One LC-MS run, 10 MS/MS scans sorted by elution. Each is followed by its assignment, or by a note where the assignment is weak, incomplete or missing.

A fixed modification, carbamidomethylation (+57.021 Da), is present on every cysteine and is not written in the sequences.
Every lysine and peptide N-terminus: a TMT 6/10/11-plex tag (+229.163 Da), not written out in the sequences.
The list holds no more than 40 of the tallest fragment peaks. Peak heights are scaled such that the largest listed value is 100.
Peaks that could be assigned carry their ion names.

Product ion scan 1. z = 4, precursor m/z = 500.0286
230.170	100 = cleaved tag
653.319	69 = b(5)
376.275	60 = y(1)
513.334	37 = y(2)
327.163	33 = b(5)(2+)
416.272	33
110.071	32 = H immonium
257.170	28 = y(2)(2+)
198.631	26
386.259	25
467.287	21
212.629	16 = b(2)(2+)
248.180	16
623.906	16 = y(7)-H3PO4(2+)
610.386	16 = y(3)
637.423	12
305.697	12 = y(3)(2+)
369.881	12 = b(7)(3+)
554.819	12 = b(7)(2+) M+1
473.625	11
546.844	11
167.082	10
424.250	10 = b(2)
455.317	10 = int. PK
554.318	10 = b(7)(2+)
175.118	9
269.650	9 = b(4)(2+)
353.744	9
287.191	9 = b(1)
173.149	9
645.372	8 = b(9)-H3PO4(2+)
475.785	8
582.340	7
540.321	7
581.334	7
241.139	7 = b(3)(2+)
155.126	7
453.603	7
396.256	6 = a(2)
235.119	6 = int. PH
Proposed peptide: GHGGDPKLS(+79.97)PHK (prob. 0.99)
Modified residues: phosphorylation on S9
Theoretical neutral mass: 1996.0864 Da
Explained intensity: 69%
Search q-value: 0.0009
Protein: Immortalization up-regulated protein (IMUP, Q9GZP8)

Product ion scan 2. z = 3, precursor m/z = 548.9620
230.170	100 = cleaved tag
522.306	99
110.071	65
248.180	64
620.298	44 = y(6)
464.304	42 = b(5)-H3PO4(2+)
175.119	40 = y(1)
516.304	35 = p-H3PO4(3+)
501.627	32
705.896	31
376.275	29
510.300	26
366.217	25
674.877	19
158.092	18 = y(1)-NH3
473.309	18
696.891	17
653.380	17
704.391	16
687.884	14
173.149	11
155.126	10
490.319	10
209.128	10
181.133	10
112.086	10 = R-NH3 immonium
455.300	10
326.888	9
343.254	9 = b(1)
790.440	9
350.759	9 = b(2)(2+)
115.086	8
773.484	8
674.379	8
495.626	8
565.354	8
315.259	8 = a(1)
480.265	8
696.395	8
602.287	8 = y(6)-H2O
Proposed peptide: LKGTS(+79.97)PSSSSR (prob. 0.65); or LKGT(+79.97)SPSSSSR (prob. 0.05)
Too few site-determining ions to place the modification firmly.

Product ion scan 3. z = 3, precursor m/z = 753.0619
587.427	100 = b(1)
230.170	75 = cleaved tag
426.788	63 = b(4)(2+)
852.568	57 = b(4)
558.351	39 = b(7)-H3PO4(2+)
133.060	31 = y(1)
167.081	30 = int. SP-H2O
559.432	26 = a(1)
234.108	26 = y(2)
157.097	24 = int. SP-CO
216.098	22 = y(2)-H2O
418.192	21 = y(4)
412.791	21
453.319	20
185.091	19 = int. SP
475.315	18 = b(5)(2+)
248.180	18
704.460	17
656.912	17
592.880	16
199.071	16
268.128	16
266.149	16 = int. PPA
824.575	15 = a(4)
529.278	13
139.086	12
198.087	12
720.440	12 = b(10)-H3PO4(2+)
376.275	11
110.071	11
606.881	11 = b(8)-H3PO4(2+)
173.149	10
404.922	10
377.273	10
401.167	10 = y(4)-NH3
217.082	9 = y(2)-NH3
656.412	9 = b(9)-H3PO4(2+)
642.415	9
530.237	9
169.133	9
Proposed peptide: KPPAPPS(+79.97)PVQSQSPSTN (prob. 0.85)
Modified residues: phosphorylation on S7
Theoretical neutral mass: 2256.1557 Da
Explained intensity: 71%
Protein: Serine/arginine repetitive matrix protein 1 (SRRM1, Q8IYB3)

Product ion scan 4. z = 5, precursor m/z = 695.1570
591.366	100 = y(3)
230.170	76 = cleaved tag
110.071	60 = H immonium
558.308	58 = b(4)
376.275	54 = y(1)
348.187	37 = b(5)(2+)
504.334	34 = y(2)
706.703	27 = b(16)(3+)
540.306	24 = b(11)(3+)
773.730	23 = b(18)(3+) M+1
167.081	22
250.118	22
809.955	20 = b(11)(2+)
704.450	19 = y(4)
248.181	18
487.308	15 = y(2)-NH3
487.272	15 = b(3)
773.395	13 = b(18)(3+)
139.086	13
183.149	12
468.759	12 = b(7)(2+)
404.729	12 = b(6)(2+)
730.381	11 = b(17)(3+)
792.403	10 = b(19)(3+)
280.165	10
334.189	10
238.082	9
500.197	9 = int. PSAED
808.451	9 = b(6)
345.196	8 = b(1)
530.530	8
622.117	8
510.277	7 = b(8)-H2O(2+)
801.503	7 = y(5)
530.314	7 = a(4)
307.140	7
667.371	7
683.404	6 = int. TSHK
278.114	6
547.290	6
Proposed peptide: DAAAHLQTSHKPSAEDAEGQS(+79.97)PLSQK with an M+1 precursor (prob. 0.75); or DAAAHLQTSHKPS(+79.97)AEDAEGQSPLSQK with an M+1 precursor (prob. 0.15)
Too few site-determining ions to place the modification firmly.
Protein: Nuclear receptor-binding factor 2 (NRBF2, Q96F24)

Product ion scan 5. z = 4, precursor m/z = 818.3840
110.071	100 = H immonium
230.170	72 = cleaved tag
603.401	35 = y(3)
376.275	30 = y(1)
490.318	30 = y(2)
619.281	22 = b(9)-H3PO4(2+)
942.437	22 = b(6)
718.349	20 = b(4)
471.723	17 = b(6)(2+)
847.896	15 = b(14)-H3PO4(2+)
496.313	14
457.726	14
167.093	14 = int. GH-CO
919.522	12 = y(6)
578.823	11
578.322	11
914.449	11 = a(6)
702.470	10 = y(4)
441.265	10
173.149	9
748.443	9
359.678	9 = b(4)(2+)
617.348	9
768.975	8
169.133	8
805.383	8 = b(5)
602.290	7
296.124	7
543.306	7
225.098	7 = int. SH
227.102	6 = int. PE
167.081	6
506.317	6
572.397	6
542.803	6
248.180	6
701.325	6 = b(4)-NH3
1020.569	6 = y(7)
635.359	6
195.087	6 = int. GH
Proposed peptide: RCGDSHPES(+79.97)PVGFGHMSTTGCVLNK with an M+2 precursor (prob. 0.90)
Modified residues: phosphorylation on S9
Theoretical neutral mass: 3267.5030 Da
Explained intensity: 74%
Protein: Choline/ethanolaminephosphotransferase 1 (CEPT1, Q9Y6K0)

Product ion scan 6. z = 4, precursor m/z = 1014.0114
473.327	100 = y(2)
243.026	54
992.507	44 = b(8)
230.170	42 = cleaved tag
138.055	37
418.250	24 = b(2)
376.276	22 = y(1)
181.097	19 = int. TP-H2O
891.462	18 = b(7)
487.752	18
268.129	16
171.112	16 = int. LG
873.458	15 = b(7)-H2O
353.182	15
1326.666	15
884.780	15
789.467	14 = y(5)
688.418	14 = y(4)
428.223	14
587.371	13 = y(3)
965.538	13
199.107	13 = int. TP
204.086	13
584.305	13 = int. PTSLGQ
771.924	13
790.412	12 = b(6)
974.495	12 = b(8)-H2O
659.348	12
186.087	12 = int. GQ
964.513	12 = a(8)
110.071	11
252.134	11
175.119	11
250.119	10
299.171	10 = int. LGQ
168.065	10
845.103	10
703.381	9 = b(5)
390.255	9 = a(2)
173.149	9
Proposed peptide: STPSTSTTPTATQPTSLGQLAVQS(+79.97)PGQSNQTTNPK with an M+1 precursor (prob. 0.35); or STPSTSTTPTATQPTSLGQLAVQSPGQS(+79.97)NQTTNPK with an M+1 precursor (prob. 0.15); or STPSTSTTPTATQPTS(+79.97)LGQLAVQSPGQSNQTTNPK with an M+1 precursor (prob. 0.10); or STPSTSTTPT(+79.97)ATQPTSLGQLAVQSPGQSNQTTNPK with an M+1 precursor (prob. 0.10)
Too few site-determining ions to place the modification firmly.

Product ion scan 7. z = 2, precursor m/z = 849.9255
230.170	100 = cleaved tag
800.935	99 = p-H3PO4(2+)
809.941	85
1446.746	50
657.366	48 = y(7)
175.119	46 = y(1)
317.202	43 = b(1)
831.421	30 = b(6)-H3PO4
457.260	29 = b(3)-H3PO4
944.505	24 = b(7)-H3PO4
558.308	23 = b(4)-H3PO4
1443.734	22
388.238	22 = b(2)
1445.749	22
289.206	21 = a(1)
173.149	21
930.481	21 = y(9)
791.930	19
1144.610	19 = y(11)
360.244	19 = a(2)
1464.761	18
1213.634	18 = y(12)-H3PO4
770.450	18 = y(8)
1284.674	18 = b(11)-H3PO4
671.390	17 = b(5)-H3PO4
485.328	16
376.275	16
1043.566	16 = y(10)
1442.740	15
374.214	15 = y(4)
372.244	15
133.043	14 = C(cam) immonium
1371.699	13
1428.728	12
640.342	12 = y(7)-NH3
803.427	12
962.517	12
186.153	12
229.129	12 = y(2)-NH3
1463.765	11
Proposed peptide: SAS(+79.97)TLCLPSVGAAR (prob. 0.65); or SAST(+79.97)LCLPSVGAAR (prob. 0.35)
Too few site-determining ions to place the modification firmly.

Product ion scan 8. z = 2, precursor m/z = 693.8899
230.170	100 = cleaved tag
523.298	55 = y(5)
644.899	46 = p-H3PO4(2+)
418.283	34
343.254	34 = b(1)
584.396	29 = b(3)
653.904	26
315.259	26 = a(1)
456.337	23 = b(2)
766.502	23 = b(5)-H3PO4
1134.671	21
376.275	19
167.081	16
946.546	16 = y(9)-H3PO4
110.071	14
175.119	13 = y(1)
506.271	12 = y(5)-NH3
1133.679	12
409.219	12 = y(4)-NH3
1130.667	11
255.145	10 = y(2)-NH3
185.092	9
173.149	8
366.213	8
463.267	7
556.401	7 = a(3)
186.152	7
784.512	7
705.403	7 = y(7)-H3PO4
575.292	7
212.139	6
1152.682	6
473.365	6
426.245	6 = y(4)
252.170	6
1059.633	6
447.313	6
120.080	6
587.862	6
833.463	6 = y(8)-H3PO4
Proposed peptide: ILQLS(+79.97)PPGPR (prob. 0.99)
Modified residues: phosphorylation on S5
Theoretical neutral mass: 1385.7635 Da
Explained intensity: 62%
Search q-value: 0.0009
Protein: Formin-binding protein 4 (FNBP4, Q8N3X1)

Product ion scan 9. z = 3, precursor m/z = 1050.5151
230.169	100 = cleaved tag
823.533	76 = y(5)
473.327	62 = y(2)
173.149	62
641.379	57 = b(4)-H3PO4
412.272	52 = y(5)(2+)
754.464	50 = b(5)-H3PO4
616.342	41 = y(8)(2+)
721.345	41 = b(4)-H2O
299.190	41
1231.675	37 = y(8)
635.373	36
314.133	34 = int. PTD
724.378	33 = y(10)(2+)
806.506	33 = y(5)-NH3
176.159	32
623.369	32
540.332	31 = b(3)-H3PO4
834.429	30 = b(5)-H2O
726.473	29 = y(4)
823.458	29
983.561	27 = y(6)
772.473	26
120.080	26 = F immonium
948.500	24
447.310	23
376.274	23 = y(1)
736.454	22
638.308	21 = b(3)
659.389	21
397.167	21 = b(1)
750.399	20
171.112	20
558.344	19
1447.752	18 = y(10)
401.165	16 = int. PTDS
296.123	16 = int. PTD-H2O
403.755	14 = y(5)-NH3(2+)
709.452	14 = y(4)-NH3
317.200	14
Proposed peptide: S(+79.97)LQTLPTDSSTFDTDTFCPPRPK (prob. 0.85)
Modified residues: phosphorylation on S1
Theoretical neutral mass: 3148.5194 Da
Explained intensity: 68%
Protein: Mitochondrial dynamics protein MIEF1 (MIEF1, Q9NQG6)

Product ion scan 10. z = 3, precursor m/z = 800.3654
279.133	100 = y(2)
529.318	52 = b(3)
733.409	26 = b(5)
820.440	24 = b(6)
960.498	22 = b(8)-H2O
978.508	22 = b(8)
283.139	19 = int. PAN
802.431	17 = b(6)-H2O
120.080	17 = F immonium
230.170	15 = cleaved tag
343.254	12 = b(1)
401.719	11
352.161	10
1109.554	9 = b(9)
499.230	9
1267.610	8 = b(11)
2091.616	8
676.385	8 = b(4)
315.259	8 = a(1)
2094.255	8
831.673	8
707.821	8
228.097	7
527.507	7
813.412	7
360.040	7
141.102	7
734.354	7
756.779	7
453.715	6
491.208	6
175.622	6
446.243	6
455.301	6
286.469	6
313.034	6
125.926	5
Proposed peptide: LADFGSASMASPANSFVGT(+79.97)PY (prob. 0.50); or LADFGSASMASPANS(+79.97)FVGTPY (prob. 0.25); or LADFGSASMAS(+79.97)PANSFVGTPY (prob. 0.15)
Too few site-determining ions to place the modification firmly.

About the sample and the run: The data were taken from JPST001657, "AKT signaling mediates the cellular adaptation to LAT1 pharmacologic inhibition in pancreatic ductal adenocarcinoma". Sample source (organism): Homo sapiens. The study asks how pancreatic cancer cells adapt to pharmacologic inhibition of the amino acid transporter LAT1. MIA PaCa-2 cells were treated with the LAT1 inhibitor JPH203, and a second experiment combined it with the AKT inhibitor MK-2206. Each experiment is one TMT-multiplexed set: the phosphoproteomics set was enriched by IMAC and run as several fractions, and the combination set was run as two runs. The proteins underwent trypsin digestion. Instrument = Q Exactive.